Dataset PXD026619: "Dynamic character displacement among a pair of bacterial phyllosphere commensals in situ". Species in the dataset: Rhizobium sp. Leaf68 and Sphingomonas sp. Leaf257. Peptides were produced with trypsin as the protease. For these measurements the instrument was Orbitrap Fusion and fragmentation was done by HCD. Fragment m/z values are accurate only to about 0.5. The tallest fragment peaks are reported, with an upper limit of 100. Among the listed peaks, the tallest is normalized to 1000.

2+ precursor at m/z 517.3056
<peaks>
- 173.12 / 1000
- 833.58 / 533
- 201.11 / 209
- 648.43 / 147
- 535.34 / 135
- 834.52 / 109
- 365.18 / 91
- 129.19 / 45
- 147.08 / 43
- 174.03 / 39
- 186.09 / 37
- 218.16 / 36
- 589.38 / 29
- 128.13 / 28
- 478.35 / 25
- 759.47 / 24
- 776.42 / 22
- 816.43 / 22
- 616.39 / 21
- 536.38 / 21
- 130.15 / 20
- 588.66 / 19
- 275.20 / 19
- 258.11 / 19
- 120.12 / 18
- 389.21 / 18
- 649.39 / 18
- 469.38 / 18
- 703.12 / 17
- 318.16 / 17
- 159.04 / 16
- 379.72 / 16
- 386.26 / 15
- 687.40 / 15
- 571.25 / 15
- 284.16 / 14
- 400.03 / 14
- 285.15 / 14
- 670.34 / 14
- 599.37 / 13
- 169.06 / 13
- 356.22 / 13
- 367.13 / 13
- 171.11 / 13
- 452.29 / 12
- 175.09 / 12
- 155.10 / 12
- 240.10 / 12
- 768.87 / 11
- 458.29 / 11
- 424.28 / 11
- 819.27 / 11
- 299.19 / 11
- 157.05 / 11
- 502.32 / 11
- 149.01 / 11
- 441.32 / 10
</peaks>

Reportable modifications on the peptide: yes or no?
No, none.

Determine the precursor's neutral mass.
1032.597 Da = 2 × (m/z − 1.00728).

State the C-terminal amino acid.
K = lysine.

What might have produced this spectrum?
1) TVGQLGLFAK | secure, 99%

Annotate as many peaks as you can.
147.08 y1, 218.16 y2, 365.18 y3, 478.35 y4, 535.34 y5, 648.43 y6, 776.42 y7, 833.58 y8, 201.11 b2, 129.19 y1-H2O, 759.47 y7-NH3, 173.12 a2, 536.38 y5 iso1, 649.39 y6 iso1, 834.52 y8 iso1

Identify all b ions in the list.
b2.

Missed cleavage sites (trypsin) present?
The peptide contains none.

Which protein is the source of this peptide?
Aldehyde dehydrogenase (NADP(+)) (HKX05_17120, A0A7Y7QZE8, Sphingomonas sanguinis), residues 89 to 98; number of other genes with the same peptide: 4.

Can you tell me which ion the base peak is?
At m/z 173.12 the ion is a2, which denotes the first 2 residues (TV), charge 1+, minus CO.